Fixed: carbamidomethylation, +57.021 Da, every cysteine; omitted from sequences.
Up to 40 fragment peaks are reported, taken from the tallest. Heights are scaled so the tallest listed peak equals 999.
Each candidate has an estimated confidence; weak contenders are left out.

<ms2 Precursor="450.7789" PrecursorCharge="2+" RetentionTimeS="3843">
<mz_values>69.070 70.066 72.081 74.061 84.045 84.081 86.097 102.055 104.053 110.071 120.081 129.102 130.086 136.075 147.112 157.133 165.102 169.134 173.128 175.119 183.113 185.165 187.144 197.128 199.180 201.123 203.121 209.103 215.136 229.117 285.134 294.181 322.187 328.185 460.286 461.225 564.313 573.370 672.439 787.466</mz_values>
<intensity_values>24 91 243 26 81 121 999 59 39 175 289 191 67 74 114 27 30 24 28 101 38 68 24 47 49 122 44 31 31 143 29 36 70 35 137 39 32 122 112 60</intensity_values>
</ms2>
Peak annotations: 175.12 [y1 +R], 460.29 [y4 +TLA], 573.37 [y5 +L], 672.44 [y6 +V], 787.47 [y7 +D], 229.12 [b2 +ID], 328.19 [b3 +V], 201.12 [a2], 187.14 [internal-LT-CO], 197.13 [internal-LT-H2O], 215.14 [internal-LT], 72.08 [imm(V)], 74.06 [imm(T)], 86.10 [imm(L/I)]
Plausible peptides:
1. IDVLTLAR	0.99
Calculated mass: 899.5440 Da
Precursor mass error: -0.9 ppm
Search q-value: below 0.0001
Measured neutral mass: 899.543 Da

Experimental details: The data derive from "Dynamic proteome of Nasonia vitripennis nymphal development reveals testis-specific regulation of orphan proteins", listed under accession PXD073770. Sample organism: Nasonia vitripennis. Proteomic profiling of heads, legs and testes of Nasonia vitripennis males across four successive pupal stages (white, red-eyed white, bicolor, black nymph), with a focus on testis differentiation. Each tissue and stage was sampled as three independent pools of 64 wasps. enzyme=trypsin. The instrument was Q Exactive HF.